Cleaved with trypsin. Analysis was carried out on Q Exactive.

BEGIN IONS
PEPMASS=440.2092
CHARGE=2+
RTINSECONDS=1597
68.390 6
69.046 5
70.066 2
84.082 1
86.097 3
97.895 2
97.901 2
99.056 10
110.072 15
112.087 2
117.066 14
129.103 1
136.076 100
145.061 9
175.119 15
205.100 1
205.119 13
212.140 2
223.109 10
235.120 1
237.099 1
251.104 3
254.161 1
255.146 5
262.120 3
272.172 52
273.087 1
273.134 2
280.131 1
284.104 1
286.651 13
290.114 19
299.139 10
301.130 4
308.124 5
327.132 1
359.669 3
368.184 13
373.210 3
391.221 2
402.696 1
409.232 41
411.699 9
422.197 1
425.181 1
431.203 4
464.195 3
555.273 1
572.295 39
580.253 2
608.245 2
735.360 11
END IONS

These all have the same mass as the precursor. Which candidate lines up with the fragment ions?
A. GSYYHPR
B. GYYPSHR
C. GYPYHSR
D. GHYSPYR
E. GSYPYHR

Option: A; peptide: GSYYHPR. Totals of matched b and y ions: 11 for A, 2 for B, 2 for C, 2 for D and 8 for E.

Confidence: 99%
Annotation: imm P at 70.07 | imm H at 110.07 | imm R-NH3 at 112.09 | a2 at 117.07 | imm Y at 136.08 | b2 at 145.06 | y1 at 175.12 | internal SY-CO at 223.11 | internal HP at 235.12 | internal SY at 251.10 | y2-H2O at 254.16 | y2-NH3 at 255.15 | y2 at 272.17 | internal YH-CO at 273.13 | a3 at 280.13 | y4++ at 286.65 | b3-H2O at 290.11 | internal YY-CO at 299.14 | internal YH at 301.13 | b3 at 308.12 | internal YY at 327.13 | y5-NH3++ at 359.67 | y5++ at 368.18 | y3-H2O at 391.22 | y6-H2O++ at 402.70 | y3 at 409.23 | y6++ at 411.70 | p-H2O++ at 431.20 | internal YYH at 464.20 | y4-NH3 at 555.27 | y4 at 572.30 | a5 at 580.25 | b5 at 608.25 | y5 at 735.36